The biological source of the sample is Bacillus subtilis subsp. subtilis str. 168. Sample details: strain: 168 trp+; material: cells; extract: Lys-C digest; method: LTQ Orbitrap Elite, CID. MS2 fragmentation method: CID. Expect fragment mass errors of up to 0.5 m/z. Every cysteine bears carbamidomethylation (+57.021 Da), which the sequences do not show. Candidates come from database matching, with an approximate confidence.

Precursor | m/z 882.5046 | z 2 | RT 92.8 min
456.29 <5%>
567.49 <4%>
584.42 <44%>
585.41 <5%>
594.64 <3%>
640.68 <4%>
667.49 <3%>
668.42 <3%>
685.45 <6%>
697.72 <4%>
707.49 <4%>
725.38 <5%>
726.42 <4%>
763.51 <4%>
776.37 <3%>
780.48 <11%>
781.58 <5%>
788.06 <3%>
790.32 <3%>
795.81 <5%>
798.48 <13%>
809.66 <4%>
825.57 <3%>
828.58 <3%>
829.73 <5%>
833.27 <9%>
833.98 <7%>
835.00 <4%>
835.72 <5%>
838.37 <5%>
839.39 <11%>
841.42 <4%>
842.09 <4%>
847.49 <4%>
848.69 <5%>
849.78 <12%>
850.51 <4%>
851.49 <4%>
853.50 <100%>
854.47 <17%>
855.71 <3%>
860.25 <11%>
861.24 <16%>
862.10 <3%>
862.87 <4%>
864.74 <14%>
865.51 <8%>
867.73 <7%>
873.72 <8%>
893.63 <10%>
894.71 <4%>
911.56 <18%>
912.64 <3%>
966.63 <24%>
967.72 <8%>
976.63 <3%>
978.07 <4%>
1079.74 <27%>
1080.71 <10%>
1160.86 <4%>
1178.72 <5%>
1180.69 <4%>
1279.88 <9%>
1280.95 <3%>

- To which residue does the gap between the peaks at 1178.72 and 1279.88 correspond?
  Measured gap 101.16 versus residue mass 101.05: a match to threonine (T).

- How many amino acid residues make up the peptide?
  It has 17 residues.

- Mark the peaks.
  y5 (584.42); y8 +PGD (853.50); y9 +L (966.63); y10 +L (1079.74); y11 +V (1178.72); y12 +T (1279.88); b7 (685.45); b8 +L (798.48); b9 +L (911.56); b12 +PGD (1180.69); y5-NH3 (567.49); y11-H2O (1160.86); b7-H2O (667.49); b8-H2O (780.48); b9-H2O (893.63); y5 iso1 (585.41); b8-H2O iso1 (781.58); y8 iso1 (854.47); b9-H2O iso1 (894.71); b9 iso1 (912.64); y9 iso1 (967.72); y10 iso1 (1080.71); y12 iso1 (1280.95)

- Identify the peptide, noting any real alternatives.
  GQIADTVLLPGDPLRAK
Probability: 99%

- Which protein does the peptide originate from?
  Purine nucleoside phosphorylase DeoD-type (deoD, O34925), residues 10 to 26.

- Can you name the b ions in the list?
  b7, b8, b9 and b12.

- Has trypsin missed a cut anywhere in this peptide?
  Cleavage did not occur after R15; the total is 1.